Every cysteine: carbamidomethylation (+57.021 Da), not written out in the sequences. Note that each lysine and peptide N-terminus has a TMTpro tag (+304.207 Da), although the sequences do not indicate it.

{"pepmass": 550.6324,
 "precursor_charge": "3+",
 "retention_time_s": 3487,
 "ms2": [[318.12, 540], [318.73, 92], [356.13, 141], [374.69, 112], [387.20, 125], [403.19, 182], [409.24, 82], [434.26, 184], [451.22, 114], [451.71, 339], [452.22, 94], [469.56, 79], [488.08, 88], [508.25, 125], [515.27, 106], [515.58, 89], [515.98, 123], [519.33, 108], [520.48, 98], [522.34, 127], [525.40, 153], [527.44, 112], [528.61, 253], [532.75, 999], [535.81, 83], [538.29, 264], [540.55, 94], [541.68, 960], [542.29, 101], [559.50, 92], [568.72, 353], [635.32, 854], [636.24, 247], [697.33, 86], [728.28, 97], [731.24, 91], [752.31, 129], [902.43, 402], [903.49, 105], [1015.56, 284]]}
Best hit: ELPEELPPEHR, very likely, 90%
Mods: only the fixed ones
Chemical formula: C67[13C]7H117N17[15N]2O23
Theoretical neutral mass: 1648.8745 Da
Mass error: +0.5 ppm
Explained intensity: 41%
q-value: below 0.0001
Protein: Uncharacterized protein (KY5_4970, A0A291QEJ6)
Location: 457-467
Neutral mass: 1648.875 Da
Residues whose order the peaks leave open: L2-E5, P8-R11
Marked peaks:
| m/z | ion |
|---|---|
| 635.32 | y5 |
| 318.12 | y5^2 |
| 902.43 | b5 |
| 451.71 | b5^2 |
| 1015.56 | b6 |
| 538.29 | y4 |
| 636.24 | y5 isotope |
| 434.26 | b1 |
| 508.25 | b6^2 |
| 374.69 | y6^2 |
| 519.33 | a2 |
| 903.49 | b5 isotope |

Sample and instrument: The sample was taken from Streptomyces formicae. Experimental condition: material: whole-cell biomass; medium: SFM agar; time: 5 days growth. Enzyme used for proteolysis: trypsin. Acquisition details: instrument Orbitrap Eclipse, fragmentation CID. Fragments were measured at unit resolution, so match them within 0.5 m/z.